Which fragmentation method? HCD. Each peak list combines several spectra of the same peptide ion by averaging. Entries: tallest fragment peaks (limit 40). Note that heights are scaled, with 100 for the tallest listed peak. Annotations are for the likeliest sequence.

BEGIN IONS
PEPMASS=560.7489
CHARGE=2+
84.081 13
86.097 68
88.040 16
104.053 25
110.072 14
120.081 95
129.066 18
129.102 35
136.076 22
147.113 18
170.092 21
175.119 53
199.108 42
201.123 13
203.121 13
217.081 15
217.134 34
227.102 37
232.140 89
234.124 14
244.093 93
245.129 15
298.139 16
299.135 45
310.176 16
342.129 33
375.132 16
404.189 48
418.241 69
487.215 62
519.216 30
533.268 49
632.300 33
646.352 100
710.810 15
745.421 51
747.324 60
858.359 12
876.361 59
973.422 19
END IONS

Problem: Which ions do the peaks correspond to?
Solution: 175.119 is y_1+; 232.140 is y_2+; 404.189 is y_4+; 519.216 is y_5+; 632.300 is y_6+; 747.324 is y_7+; 876.361 is y_8+; 973.422 is y_9+; 487.215 is y_9++; 245.129 is b_2+; 858.359 is y_8-H2O+; 217.134 is a_2+; 199.108 is int PE-CO; 227.102 is int PE; 342.129 is int PED; 86.097 is imm L/I; 88.040 is imm D; 120.081 is imm F

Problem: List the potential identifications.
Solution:
1. FPEDLDGDGR 99%

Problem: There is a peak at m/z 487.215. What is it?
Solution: m/z 487.215: y_9++, the last 9 residues (PEDLDGDGR), charge 2+.

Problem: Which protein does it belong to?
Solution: Trehalose-6-phosphate hydrolase (treC, P28904), residues 211 to 220.